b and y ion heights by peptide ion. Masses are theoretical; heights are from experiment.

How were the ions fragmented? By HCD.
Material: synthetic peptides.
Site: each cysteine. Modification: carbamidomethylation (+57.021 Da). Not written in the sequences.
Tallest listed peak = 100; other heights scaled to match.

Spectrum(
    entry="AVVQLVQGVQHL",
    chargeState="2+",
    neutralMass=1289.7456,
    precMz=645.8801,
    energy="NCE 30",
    peaks=[(132.102, 8, "y1"), (171.113, 82, "b2"), (269.161, 46, "y2"), (270.181, 34, "b3"), (397.219, 19, "y3"), (398.240, 34, "b4"), (496.288, 10, "y4"), (511.324, 41, "b5"), (553.309, 70, "y5"), (560.827, 7, "y10^2"), (610.392, 10, "b6"), (681.368, 36, "y6"), (738.451, 4, "b7"), (780.436, 100, "y7"), (893.520, 88, "y8"), (894.541, 36, "b9"), (1021.579, 37, "y9"), (1022.599, 15, "b10"), (1120.647, 23, "y10")]
)

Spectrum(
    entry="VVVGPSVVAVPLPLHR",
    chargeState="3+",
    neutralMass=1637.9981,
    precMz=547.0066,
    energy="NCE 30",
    peaks=[(175.119, 4, "y1"), (199.144, 48, "b2"), (261.661, 8, "y4^2"), (298.213, 4, "b3"), (312.178, 2, "y2"), (355.234, 5, "b4"), (366.729, 18, "y6^2"), (416.264, 2, "y7^2"), (425.262, 1, "y3"), (501.316, 1, "y9^2"), (522.315, 36, "y4"), (539.319, 7, "b6"), (594.367, 1, "y11^2"), (635.399, 4, "y5"), (638.387, 8, "b7"), (642.893, 8, "y12^2"), (671.404, 10, "y13^2"), (720.938, 17, "y14^2"), (732.452, 100, "y6"), (737.456, 5, "b8"), (770.472, 2, "y15^2"), (808.493, 10, "b9"), (831.520, 12, "y7"), (902.557, 19, "y8"), (907.561, 2, "b10"), (1001.625, 14, "y9"), (1100.694, 1, "y10")]
)

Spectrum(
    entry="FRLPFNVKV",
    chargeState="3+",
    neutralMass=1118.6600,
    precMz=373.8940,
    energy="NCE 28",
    peaks=[(118.086, 2, "y1"), (209.134, 5, "b3^2"), (246.181, 29, "y2"), (257.660, 4, "b4^2"), (304.177, 28, "b2"), (345.250, 8, "y3"), (352.211, 2, "y6^2"), (417.261, 100, "b3"), (459.293, 21, "y4"), (486.803, 1, "y8^2"), (514.314, 2, "b4"), (606.361, 6, "y5"), (661.382, 11, "b5"), (775.425, 3, "b6")]
)

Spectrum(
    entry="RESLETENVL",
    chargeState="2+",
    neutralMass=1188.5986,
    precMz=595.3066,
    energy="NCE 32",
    peaks=[(132.102, 10, "y1"), (231.170, 9, "y2"), (358.682, 3, "b6^2"), (480.225, 2, "b8^2"), (486.267, 8, "b4"), (529.759, 15, "b9^2"), (615.310, 34, "b5"), (716.357, 19, "b6"), (845.400, 43, "b7"), (959.443, 100, "b8"), (1058.511, 9, "b9")]
)

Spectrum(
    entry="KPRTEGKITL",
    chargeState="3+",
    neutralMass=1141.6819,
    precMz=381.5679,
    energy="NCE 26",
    peaks=[(132.102, 5, "y1"), (233.150, 13, "y2"), (335.188, 2, "b6^2"), (399.235, 3, "b7^2"), (455.777, 4, "b8^2"), (506.301, 3, "b9^2"), (507.801, 100, "y9^2"), (669.368, 9, "b6"), (797.463, 1, "b7")]
)

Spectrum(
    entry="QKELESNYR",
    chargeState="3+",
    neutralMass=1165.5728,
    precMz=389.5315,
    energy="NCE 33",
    peaks=[(175.119, 77, "y1"), (338.182, 55, "y2"), (386.203, 8, "b3"), (452.225, 38, "y3"), (539.257, 100, "y4"), (668.300, 22, "y5"), (781.384, 15, "y6"), (910.427, 9, "y7")]
)

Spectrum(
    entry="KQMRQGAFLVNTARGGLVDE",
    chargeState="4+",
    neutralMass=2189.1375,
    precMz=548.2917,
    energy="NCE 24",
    peaks=[(148.060, 59, "y1"), (263.087, 80, "y2"), (362.156, 3, "y3"), (474.248, 8, "b8^2"), (530.790, 28, "b9^2"), (534.628, 3, "b14^3"), (572.642, 15, "b16^3"), (580.324, 28, "b10^2"), (610.337, 87, "b17^3"), (637.345, 18, "b11^2"), (643.360, 69, "b18^3"), (681.702, 100, "b19^3"), (687.869, 5, "b12^2"), (858.460, 8, "b16^2"), (915.002, 51, "b17^2"), (947.488, 2, "b8")]
)

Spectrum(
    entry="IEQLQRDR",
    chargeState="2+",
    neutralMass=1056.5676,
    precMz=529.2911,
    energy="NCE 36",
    peaks=[(175.119, 100, "y1"), (243.134, 38, "b2"), (290.146, 15, "y2"), (344.198, 8, "y5^2"), (371.193, 31, "b3"), (408.228, 85, "y6^2"), (472.749, 38, "y7^2"), (883.463, 77, "b7")]
)

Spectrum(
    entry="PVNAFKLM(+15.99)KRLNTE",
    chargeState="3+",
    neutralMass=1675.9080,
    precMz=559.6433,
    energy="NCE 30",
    peaks=[(148.060, 18, "y1"), (197.128, 21, "b2"), (249.108, 3, "y2"), (311.171, 7, "b3"), (382.208, 2, "b4"), (510.779, 2, "y8^2"), (574.826, 3, "y9^2"), (632.336, 3, "y5"), (648.361, 9, "y10^2"), (683.879, 13, "y11^2"), (714.911, 3, "b12^2"), (740.901, 100, "y12^2"), (760.431, 3, "y6"), (790.435, 34, "y13^2"), (907.467, 3, "y7"), (1020.551, 3, "y8")]
)

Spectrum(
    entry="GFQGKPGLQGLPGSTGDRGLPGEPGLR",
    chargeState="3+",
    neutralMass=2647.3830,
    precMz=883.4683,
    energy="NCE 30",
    peaks=[(175.119, 4, "y1"), (205.097, 6, "b2"), (333.156, 9, "b3"), (390.177, 11, "b4"), (442.277, 16, "y4"), (518.272, 4, "b5"), (526.304, 7, "y10^2"), (615.325, 1, "b6"), (725.394, 4, "y7"), (783.405, 12, "y16^2"), (839.947, 1, "y17^2"), (868.458, 7, "y18^2"), (895.500, 2, "y9"), (932.487, 5, "y19^2"), (989.029, 2, "y20^2"), (1017.540, 6, "y21^2"), (1051.601, 4, "y10"), (1066.066, 100, "y22^2"), (1083.595, 4, "b11"), (1104.064, 4, "b23^2"), (1130.114, 1, "y23^2"), (1158.625, 5, "y24^2")]
)

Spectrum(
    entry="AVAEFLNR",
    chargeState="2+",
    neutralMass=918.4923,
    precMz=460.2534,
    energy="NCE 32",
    peaks=[(171.113, 35, "b2"), (175.119, 8, "y1"), (242.150, 7, "b3"), (289.162, 6, "y2"), (402.246, 10, "y3"), (549.314, 41, "y4"), (678.357, 25, "y5"), (749.394, 100, "y6"), (848.462, 2, "y7")]
)

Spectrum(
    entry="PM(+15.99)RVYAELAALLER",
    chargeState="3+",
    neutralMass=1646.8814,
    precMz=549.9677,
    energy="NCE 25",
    peaks=[(175.119, 6, "y1"), (265.668, 3, "y4^2"), (304.162, 12, "y2"), (332.168, 6, "b5^2"), (336.706, 9, "y6^2"), (367.686, 9, "b6^2"), (393.248, 9, "y7^2"), (417.246, 47, "y3"), (432.208, 78, "b7^2"), (488.750, 94, "b8^2"), (524.268, 84, "b9^2"), (530.330, 56, "y4"), (559.787, 41, "b10^2"), (601.367, 100, "y5"), (616.329, 9, "b11^2"), (672.404, 88, "y6"), (702.404, 6, "y12^2"), (734.365, 9, "b6"), (775.922, 3, "y13^2"), (785.488, 22, "y7"), (863.408, 47, "b7"), (914.531, 6, "y8"), (976.492, 12, "b8"), (1047.529, 6, "b9"), (1118.566, 6, "b10")]
)